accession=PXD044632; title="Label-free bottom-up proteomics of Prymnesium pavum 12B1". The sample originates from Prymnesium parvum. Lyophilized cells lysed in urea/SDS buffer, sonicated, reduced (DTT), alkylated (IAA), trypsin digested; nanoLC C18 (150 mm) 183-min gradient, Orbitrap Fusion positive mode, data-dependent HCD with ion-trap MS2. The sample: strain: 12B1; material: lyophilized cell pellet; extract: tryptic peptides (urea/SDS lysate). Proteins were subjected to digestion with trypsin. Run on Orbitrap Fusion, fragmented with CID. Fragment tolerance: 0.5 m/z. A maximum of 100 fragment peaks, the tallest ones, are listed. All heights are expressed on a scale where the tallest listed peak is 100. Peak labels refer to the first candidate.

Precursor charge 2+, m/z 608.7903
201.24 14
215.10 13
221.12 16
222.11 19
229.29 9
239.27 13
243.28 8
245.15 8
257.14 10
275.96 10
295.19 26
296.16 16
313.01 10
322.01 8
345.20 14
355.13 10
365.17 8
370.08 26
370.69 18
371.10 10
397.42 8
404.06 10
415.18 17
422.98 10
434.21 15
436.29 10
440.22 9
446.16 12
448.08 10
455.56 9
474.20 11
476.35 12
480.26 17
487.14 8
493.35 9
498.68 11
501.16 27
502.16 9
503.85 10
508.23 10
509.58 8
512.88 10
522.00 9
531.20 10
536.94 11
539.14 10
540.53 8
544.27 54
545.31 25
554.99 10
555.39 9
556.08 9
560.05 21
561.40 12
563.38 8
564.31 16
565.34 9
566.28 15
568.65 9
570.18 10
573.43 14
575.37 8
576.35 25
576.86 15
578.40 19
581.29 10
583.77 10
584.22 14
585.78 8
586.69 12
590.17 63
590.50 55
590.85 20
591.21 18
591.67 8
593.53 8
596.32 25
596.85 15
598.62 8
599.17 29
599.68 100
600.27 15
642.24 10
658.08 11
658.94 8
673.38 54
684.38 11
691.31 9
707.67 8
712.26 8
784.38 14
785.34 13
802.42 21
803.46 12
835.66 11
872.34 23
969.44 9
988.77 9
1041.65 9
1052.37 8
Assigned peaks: 215.10 = b2, 345.20 = y3, 415.18 = b4, 474.20 = y4, 544.27 = b5, 545.31 = y5, 599.68 = prec-H2O++, 673.38 = y7, 784.38 = y8-H2O, 802.42 = y8, 803.46 = y8 iso1, 872.34 = b9
Leading candidate: VDEAEGAAEIGR
ID confidence: confident, 99%
Mods: none; Formula: C49H81N15O21; Monoisotopic mass: 1215.5731 Da; Share of listed intensity explained: 23%; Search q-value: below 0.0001; Species: Prymnesium parvum